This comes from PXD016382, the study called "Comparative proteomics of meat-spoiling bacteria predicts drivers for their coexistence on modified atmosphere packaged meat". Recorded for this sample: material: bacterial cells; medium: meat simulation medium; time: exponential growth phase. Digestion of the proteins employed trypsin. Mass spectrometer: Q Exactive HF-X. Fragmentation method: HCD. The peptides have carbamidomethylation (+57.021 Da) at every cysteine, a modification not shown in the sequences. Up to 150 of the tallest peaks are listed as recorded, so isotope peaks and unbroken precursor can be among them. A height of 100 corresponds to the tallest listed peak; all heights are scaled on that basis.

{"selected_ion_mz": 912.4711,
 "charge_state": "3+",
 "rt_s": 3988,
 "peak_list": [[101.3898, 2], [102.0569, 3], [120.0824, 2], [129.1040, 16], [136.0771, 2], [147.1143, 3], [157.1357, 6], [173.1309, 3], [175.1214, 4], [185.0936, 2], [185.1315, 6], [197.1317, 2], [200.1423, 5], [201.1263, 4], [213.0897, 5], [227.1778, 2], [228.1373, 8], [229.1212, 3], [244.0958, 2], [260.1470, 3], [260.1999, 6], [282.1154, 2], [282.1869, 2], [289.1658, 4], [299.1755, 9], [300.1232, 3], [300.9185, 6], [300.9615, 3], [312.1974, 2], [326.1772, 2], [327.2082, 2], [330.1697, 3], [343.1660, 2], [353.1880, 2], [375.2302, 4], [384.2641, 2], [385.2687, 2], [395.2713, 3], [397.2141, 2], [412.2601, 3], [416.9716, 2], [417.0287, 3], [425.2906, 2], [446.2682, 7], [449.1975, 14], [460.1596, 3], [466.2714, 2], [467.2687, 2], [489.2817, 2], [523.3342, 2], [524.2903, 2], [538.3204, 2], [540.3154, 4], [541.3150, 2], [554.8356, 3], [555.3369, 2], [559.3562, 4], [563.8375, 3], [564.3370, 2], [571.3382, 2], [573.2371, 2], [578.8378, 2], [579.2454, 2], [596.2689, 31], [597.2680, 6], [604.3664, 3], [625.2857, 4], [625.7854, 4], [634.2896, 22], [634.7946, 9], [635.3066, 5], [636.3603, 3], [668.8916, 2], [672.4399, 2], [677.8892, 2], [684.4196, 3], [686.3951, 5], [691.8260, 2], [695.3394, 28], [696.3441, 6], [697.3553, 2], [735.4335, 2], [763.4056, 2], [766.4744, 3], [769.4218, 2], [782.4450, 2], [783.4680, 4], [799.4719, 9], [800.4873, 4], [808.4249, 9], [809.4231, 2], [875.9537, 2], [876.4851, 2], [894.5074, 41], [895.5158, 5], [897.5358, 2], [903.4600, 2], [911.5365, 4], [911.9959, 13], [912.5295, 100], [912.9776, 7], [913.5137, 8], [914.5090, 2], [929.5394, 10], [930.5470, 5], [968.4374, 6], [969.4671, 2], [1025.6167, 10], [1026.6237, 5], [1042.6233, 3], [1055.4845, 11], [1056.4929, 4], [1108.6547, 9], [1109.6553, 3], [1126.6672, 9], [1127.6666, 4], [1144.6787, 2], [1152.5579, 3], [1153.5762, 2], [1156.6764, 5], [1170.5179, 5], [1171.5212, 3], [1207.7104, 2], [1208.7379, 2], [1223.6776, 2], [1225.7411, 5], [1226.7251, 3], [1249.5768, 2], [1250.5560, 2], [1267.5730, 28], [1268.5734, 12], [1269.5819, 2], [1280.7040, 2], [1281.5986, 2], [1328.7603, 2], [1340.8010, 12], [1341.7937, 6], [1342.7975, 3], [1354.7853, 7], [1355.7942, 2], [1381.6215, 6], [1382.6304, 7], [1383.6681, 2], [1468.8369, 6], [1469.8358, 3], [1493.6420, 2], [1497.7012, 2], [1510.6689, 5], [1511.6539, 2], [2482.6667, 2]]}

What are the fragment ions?
596.2689: y4; 695.3394: y5; 1267.5730: y10; 634.2896: y10 2+; 449.1975: y3; 1268.5734: y10 isotope; 1055.4845: y8; 1025.6167: b9; 1108.6547: b10-H2O; 808.4249: y6; 634.7946: y10 2+ isotope; 1126.6672: b10; 1354.7853: b12; 1382.6304: y11 isotope; 1381.6215: y11; 1468.8369: b13; 597.2680: y4 isotope; 696.3441: y5 isotope; 1026.6237: b9 isotope; 1225.7411: b11; 1170.5179: y9; 1510.6689: y12; 213.0897: int. PD; 1056.4929: y8 isotope; 175.1214: y1; 625.2857: y10-H2O 2+; 201.1263: int. TV; 289.1658: y2; 1127.6666: b10 isotope; 625.7854: y10-H2O 2+ isotope; 229.1212: int. LD; 684.4196: b6; 563.8375: b10 2+; 173.1309: int. TV-CO; 260.1470: b2; 1171.5212: y9 isotope; 300.1232: int. PDS; 1109.6553: b10-H2O isotope; 1469.8358: b13 isotope; 554.8356: b10-H2O 2+; 330.1697: int. TVE; 604.3664: b11-H2O 2+; 102.0569: Imm-E; 579.2454: y4-NH3; 1250.5560: y10-NH3; 571.3382: b5; 1269.5819: y10 2nd isotope; 120.0824: Imm-F; 1493.6420: y12-NH3; 312.1974: int. PTL; 555.3369: b10-H2O 2+ isotope; 244.0958: int. EN; 1355.7942: b12 isotope; 677.8892: b12 2+; 573.2371: int. PDSCI; 875.9537: b16-NH3 2+; 809.4231: y6 isotope; 227.1778: int. LL; 343.1660: int. VEN; 185.0936: int. PD-CO; 564.3370: b10 2+ isotope; 668.8916: b12-H2O 2+

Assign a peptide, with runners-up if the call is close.
KMPTLLDLLTVENPDSCIVFCNR
Probability correct: 0.99
Other candidates: nothing close

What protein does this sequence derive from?
ATP-dependent RNA helicase DbpA (dbpA, A0AAW9K190, Carnobacterium maltaromaticum), residues 230 to 252.

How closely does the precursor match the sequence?
The m/z should be 912.4570 in theory, so the error is +15.4 ppm.

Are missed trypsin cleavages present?
The sequence shows 1: after K1.

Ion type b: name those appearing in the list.
b2, b5, b6, b9, b10, b11, b12 and b13.